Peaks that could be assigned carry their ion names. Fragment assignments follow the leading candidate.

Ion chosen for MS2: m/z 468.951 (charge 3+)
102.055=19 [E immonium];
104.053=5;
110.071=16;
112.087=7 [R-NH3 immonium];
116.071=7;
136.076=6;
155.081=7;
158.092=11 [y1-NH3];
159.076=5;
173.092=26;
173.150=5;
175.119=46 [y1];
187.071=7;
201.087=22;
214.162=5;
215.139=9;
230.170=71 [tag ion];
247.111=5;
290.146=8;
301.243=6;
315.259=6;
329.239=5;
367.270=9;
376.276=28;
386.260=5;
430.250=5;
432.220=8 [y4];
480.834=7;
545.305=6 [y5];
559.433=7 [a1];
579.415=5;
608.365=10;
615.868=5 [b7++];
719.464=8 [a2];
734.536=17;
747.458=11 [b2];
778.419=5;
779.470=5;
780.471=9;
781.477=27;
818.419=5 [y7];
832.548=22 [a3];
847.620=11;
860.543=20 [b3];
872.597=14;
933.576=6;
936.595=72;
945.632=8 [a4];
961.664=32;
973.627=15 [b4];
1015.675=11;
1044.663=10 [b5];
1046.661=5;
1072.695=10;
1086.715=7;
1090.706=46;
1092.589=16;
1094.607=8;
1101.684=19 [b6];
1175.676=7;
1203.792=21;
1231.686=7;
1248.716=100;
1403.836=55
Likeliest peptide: (+229.16)-K(+229.16)C(+57.02)LIAGER
Certainty: 98%
Mods: a TMT 6/10/11-plex tag on the N-terminus, a TMT 6/10/11-plex tag on K1 and carbamidomethylation on C2
Elemental formula: C55[13C]8H111N15[15N]2O16S
Calculated monoisotopic mass: 1403.8325 Da
Matched intensity: 30%
Backbone bonds with an ion: 7 of 7
From protein: Sodium/hydrogen exchanger 1 (SLC9A1, P19634)
Measured neutral mass: 1403.831 Da
Order taken from the database: none

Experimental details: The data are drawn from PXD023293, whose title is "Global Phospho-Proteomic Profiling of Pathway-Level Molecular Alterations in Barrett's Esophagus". Sample: Homo sapiens. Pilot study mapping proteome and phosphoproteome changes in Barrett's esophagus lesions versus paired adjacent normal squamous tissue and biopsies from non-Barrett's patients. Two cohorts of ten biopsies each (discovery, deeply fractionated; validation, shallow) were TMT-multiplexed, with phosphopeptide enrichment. Protease: trypsin. Data were collected on Q Exactive HF-X. Fragment m/z values are singly charged equivalents where a charge could be assigned, and as recorded otherwise.